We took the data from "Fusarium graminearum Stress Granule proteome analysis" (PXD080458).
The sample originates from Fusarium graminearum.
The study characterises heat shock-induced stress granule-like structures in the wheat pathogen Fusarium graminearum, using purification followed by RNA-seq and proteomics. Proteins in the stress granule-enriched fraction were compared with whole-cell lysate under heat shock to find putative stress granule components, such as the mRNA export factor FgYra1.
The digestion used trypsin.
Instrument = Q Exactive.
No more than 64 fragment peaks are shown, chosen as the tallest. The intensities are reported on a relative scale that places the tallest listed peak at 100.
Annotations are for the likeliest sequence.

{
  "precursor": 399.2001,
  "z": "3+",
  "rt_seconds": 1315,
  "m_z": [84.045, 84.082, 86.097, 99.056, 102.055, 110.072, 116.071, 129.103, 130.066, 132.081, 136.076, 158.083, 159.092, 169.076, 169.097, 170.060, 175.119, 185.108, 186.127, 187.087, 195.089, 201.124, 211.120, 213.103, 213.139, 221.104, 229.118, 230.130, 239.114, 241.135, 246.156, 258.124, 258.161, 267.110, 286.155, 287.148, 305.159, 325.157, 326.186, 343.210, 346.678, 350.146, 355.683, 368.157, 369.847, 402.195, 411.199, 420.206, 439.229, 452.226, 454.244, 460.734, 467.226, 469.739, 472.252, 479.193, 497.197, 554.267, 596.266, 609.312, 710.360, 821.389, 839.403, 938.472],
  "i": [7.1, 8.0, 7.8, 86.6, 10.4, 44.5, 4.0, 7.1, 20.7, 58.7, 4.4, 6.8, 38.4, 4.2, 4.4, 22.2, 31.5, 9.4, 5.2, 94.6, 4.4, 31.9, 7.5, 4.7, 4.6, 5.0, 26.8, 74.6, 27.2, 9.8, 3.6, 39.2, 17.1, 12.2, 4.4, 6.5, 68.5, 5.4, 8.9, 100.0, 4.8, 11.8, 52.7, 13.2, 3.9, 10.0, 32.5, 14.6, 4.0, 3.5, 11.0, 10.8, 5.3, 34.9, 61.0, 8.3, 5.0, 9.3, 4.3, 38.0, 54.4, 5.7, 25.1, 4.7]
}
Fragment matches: [(175.12, "y1"), (246.16, "y2"), (343.21, "y3"), (472.25, "y4"), (609.31, "y5"), (305.16, "y5 2+"), (710.36, "y6"), (355.68, "y6 2+"), (839.40, "y7"), (420.21, "y7 2+"), (938.47, "y8"), (469.74, "y8 2+"), (258.12, "b2"), (326.19, "y3-NH3"), (454.24, "y4-H2O"), (346.68, "y6-H2O 2+"), (821.39, "y7-H2O"), (411.20, "y7-H2O 2+"), (460.73, "y8-H2O 2+"), (554.27, "y9-NH3 2+"), (230.13, "a2"), (169.10, "int PA"), (201.12, "int VE-CO"), (211.12, "int TH-CO"), (221.10, "int TH-H2O"), (229.12, "int VE"), (239.11, "int TH"), (258.16, "int WV-CO"), (267.11, "int HE"), (286.16, "int WV"), (350.15, "int ETH-H2O"), (368.16, "int ETH"), (467.23, "int VETH"), (497.20, "int ETHE"), (84.05, "imm E-H2O"), (102.06, "imm E"), (110.07, "imm H"), (159.09, "imm W")]
Suggested sequence: AWVETHEPAR
Posterior probability: 99%
Modifications: none; Chemical formula: C53H78N16O16; Precursor error: +0.3 ppm; Explained intensity: 70%; Cleavages seen: 8 of 9; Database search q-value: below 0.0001; Protein: HMG box domain-containing protein (FUG_LOCUS257677, A0A4E9DUW8); Protein positions: 265-274